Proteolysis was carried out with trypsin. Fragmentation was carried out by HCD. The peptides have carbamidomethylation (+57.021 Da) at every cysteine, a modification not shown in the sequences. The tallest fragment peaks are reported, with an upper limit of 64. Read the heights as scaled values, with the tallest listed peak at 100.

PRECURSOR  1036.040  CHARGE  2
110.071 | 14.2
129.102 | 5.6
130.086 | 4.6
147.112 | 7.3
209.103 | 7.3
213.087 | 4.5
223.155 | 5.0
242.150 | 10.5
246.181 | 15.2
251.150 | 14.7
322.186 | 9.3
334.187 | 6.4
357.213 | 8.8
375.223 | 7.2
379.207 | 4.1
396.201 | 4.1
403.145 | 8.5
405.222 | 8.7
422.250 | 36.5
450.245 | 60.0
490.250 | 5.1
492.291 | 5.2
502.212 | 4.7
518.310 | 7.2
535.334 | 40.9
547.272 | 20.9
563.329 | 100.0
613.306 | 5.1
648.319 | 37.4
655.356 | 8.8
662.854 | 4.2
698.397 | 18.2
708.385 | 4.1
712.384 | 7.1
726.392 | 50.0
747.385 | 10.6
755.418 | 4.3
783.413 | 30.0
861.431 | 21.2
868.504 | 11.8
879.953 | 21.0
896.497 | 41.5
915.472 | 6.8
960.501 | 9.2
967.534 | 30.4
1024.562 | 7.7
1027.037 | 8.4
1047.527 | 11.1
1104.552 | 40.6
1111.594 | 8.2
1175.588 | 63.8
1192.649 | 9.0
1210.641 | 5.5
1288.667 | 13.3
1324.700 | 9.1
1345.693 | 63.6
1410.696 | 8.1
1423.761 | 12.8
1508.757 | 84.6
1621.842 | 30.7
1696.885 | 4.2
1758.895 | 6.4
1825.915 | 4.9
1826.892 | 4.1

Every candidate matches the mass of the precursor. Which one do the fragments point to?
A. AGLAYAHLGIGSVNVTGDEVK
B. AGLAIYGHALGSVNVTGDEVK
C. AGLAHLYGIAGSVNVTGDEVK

Option C, AGLAHLYGIAGSVNVTGDEVK. The b and y ion matches total 25 for A, 27 for B and 33 for C.

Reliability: 0.99
Peak annotations: [(563.329, "b6"), (1508.757, "y15"), (1175.588, "y12"), (1345.693, "y14"), (450.245, "b5"), (726.392, "b7"), (896.497, "b9"), (535.334, "a6"), (1104.552, "y11"), (648.319, "y6"), (422.250, "a5"), (1621.842, "y16"), (967.534, "b10"), (783.413, "b8"), (861.431, "y8"), (879.953, "y17++"), (547.272, "y5"), (698.397, "a7"), (246.181, "y2"), (251.150, "int. HL"), (110.071, "immonium H"), (1288.667, "y13"), (1423.761, "b15"), (868.504, "a9"), (1047.527, "y10"), (747.385, "y7"), (242.150, "b3"), (322.186, "int. LAH"), (960.501, "y9"), (1324.700, "b14"), (1192.649, "b13-H2O"), (357.213, "y3-H2O"), (403.145, "int. TGDE"), (1027.037, "precursor-H2O++"), (1111.594, "b12"), (1024.562, "b11"), (147.112, "y1"), (209.103, "int. AH"), (375.223, "y3"), (712.384, "b15++"), (915.472, "y18++"), (1758.895, "y17"), (129.102, "y1-H2O"), (490.250, "y4"), (223.155, "int. HL-CO"), (1825.915, "b19"), (130.086, "y1-NH3"), (755.418, "a8"), (662.854, "b14++"), (708.385, "b7-H2O"), (379.207, "int. GLAH")]